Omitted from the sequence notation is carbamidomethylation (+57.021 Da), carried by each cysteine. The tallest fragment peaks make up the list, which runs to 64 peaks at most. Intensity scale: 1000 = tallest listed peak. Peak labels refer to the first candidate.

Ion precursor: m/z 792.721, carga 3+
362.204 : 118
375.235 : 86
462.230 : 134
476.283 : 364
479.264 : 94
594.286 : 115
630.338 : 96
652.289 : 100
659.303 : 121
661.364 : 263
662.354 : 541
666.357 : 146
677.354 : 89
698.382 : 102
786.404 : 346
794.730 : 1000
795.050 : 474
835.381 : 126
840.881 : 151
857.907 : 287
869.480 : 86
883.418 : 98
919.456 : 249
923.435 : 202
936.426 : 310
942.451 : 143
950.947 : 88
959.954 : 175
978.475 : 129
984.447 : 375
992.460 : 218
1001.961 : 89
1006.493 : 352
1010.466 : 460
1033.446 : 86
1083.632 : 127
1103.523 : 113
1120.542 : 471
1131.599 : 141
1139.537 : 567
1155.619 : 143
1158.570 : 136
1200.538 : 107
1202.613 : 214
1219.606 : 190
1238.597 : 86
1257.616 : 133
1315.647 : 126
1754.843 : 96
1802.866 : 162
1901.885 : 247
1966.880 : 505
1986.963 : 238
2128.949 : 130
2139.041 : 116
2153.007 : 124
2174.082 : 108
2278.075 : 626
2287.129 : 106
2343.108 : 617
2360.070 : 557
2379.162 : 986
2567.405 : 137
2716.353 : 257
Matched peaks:
375.235 y3
462.230 b8++
476.283 y4
479.264 b4
661.364 b6-H2O
662.354 y5
840.881 y14-NH3++
857.907 b15++
919.456 y7
923.435 b8
950.947 b16++
992.460 b9-H2O
1006.493 y8
1010.466 b9
1103.523 y9-NH3
1120.542 y9
1139.537 b10-H2O
1219.606 y10
1238.597 b11-H2O
Ranked matches: {"EHVISIEDSFVNSQEWTLSR": "confident"}
Mods: none | Chemical formula: C104H158N28O36 | Matched intensity: 32% | Cleavages seen: 10 of 19 | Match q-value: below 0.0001 | Source protein: Arf-GAP with GTPase, ANK repeat and PH domain-containing protein 3 (Agap3, Q8VHH5) | Location: 103-122 | Taxon: Mus musculus | Observed mass: 2375.141 Da

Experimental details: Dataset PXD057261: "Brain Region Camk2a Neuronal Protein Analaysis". The biological source of the sample is Mus musculus. Brain tissue sonicated in urea/SDS lysis buffer, lipid and nucleic acid removal, pre-clearing, enrichment of azide-labelled proteins on DBCO agarose beads, digestion, desalting; nanoElute C18 25 cm, 32 min gradient, timsTOF Pro DDA-PASEF. The sample: extract: BONCAT-labelled protein enrichment (DBCO beads). Proteins were subjected to digestion with trypsin. Spectra were acquired on timsTOF Pro.